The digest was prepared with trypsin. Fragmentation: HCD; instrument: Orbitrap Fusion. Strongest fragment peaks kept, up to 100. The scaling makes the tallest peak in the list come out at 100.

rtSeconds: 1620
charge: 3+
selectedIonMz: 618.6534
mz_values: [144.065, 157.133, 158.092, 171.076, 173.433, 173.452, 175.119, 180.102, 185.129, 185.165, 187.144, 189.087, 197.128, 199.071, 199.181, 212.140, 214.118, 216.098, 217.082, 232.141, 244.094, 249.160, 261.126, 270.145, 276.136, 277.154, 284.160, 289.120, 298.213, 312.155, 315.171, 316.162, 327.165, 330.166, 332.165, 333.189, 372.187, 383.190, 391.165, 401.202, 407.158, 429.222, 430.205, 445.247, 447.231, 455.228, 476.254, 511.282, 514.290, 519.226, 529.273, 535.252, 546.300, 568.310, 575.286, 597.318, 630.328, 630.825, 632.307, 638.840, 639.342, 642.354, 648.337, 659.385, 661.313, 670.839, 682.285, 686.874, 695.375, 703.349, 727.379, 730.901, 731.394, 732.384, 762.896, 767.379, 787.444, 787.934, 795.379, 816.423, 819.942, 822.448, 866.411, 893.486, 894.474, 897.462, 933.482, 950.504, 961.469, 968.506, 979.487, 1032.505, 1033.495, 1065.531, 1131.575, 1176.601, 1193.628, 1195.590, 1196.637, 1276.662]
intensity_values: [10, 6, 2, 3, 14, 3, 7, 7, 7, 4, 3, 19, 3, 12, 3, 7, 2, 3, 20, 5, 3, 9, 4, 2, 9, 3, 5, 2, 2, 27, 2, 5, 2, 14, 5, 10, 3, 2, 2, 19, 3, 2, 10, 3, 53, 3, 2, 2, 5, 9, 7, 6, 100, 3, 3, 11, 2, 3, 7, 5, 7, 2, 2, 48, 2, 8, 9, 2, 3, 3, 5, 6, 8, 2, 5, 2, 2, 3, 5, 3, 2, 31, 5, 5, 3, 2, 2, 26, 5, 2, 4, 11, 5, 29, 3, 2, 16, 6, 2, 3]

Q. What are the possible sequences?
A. DTLAIM[+15.9949]KDGAYIVNTGR - 0.99

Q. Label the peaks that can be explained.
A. {"internal LA-CO": 157.133, "y(1)-NH3": 158.092, "y(1)": 175.119, "internal LA": 185.129, "a(2)": 189.087, "b(2)-H2O": 199.071, "internal VN": 214.118, "internal NT": 216.098, "b(2)": 217.082, "y(2)": 232.141, "internal DGA": 244.094, "internal YI-CO": 249.160, "internal IM[+15.9949]": 261.126, "internal M[+15.9949]K": 276.136, "internal YI": 277.154, "internal LAI": 298.213, "b(3)-H2O": 312.155, "y(3)-NH3": 316.162, "b(3)": 330.166, "internal AIM[+15.9949]": 332.165, "y(3)": 333.189, "internal KDGA": 372.187, "b(4)-H2O": 383.190, "internal M[+15.9949]KD": 391.165, "b(4)": 401.202, "internal DGAY": 407.158, "y(4)-H2O": 429.222, "y(4)-NH3": 430.205, "internal LAIM[+15.9949]": 445.247, "y(4)": 447.231, "b(5)": 514.290, "y(5)-NH3": 529.273, "y(5)": 546.300, "y(11)++": 597.318, "y(12)-CH4SO++": 638.840, "y(12)-CH4SO++ iso1": 639.342, "y(6)-NH3": 642.354, "y(6)": 659.385, "y(12)++": 670.839, "y(13)-CH4SO++": 695.375, "y(13)++": 727.379, "y(14)-CH4SO++": 730.901, "y(14)++": 762.896, "y(7)": 822.448, "y(8)": 893.486, "b(9)-CH4SO": 897.462, "y(9)-NH3": 933.482, "y(9)": 950.504, "b(9)": 961.469, "b(10)-CH4SO": 968.506, "b(10)": 1032.505, "y(10)": 1065.531, "b(11)-CH4SO": 1131.575, "y(11)-NH3": 1176.601, "y(11)": 1193.628, "y(12)-CH4SO": 1276.662}

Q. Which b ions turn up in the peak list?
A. b2, b3, b4, b5, b9 and b10.

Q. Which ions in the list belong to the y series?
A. y1, y2, y3, y4, y5, y6, y7, y8, y9, y10, y11, y12, y13 and y14.

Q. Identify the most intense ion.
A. Peak at m/z 546.300, assigned y(5): the last 5 residues (VNTGR), charge 1+.